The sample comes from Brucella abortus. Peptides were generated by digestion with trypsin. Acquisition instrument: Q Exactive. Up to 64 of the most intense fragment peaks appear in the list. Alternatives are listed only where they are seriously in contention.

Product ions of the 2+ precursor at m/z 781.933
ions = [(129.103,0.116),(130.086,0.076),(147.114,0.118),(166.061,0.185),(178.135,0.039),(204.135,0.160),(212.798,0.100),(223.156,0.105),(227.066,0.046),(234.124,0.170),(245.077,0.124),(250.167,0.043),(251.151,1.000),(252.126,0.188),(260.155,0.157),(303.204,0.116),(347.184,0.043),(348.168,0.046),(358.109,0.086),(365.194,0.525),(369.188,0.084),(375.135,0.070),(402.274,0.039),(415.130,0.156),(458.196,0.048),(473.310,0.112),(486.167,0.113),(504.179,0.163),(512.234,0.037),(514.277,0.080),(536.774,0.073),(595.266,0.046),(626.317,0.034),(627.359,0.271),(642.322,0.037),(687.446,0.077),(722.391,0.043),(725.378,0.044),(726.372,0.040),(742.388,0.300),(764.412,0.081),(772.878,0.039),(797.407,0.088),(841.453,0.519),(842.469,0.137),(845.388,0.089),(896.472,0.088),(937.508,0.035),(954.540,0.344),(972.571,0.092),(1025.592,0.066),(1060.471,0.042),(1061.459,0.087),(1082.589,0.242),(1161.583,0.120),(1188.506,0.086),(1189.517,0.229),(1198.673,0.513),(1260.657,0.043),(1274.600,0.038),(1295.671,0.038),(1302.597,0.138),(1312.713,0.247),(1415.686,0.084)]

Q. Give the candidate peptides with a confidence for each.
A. LHNPEGEVTIAVVGK, 99%

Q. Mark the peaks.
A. 129.103 -> y1-H2O | 130.086 -> y1-NH3 | 147.114 -> y1 | 204.135 -> y2 | 223.156 -> a2 | 251.151 -> b2 | 303.204 -> y3 | 347.184 -> b3-H2O | 348.168 -> b3-NH3 | 365.194 -> b3 | 402.274 -> y4 | 473.310 -> y5 | 512.234 -> internal PEGEV | 536.774 -> b10-H2O^2 | 687.446 -> y7 | 972.571 -> y10 | 1161.583 -> b11 | 1198.673 -> y12 | 1260.657 -> b12 | 1295.671 -> y13-NH3 | 1312.713 -> y13

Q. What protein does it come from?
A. CTP synthase (pyrG, Q57D05), residues 283 to 297.